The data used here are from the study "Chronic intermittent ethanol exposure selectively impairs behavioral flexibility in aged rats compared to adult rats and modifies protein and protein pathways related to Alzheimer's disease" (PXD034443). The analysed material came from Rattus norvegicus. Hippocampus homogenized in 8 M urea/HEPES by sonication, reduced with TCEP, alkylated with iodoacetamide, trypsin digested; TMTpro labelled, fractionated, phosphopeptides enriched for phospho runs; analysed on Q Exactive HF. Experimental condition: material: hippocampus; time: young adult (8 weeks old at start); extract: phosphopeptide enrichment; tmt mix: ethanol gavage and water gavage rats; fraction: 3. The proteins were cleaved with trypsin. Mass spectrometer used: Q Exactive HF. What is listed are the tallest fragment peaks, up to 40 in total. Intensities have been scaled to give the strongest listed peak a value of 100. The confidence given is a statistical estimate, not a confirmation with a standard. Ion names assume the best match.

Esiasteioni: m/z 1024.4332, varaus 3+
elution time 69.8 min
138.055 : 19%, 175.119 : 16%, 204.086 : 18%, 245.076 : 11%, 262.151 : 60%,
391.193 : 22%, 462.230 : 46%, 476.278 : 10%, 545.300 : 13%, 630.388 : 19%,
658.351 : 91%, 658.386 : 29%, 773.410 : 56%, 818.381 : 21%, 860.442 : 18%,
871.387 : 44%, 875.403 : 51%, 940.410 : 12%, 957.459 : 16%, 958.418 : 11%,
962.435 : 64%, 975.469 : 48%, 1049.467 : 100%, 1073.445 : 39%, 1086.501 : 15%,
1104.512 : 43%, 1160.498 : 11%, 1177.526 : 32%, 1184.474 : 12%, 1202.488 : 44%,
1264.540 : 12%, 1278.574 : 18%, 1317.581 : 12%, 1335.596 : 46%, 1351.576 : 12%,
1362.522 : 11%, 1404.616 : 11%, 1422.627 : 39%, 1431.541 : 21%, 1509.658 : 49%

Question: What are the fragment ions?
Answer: 175.119 -> y1 +R, 262.151 -> y2 +S, 391.193 -> y3 +E, 462.230 -> y4 +A, 658.351 -> y6 +PV, 818.381 -> y7 +C[Carbamidomethyl], 875.403 -> y8 +G, 962.435 -> y9 +S, 1049.467 -> y10 +S, 1177.526 -> y11 +Q, 1278.574 -> y12 +T, 1335.596 -> y13 +G, 1422.627 -> y14 +S, 1509.658 -> y15 +S, 476.278 -> b2 +[TMTpro]-GN, 871.387 -> b5 +S[Phospho]LD, 958.418 -> b6 +S, 1073.445 -> b7 +D, 1202.488 -> b8 +E, 1362.522 -> b9 +C[Carbamidomethyl], 1160.498 -> y11-NH3, 1317.581 -> y13-H2O, 1404.616 -> y14-H2O, 545.300 -> b3-H3PO4, 658.386 -> b4-H3PO4, 773.410 -> b5-H3PO4, 860.442 -> b6-H3PO4, 940.410 -> b6-H2O, 975.469 -> b7-H3PO4, 1104.512 -> b8-H3PO4, 1184.474 -> b8-H2O, 1264.540 -> b9-H3PO4, 1351.576 -> b10-H3PO4, 1431.541 -> b10-H2O, 245.076 -> DE internal

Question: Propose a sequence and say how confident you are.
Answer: [TMTpro]-GNS[Phospho]LDSDEC[Carbamidomethyl]SLSSGTQSSGC[Carbamidomethyl]PVAESR (99%)

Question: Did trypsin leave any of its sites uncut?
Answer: No site was missed.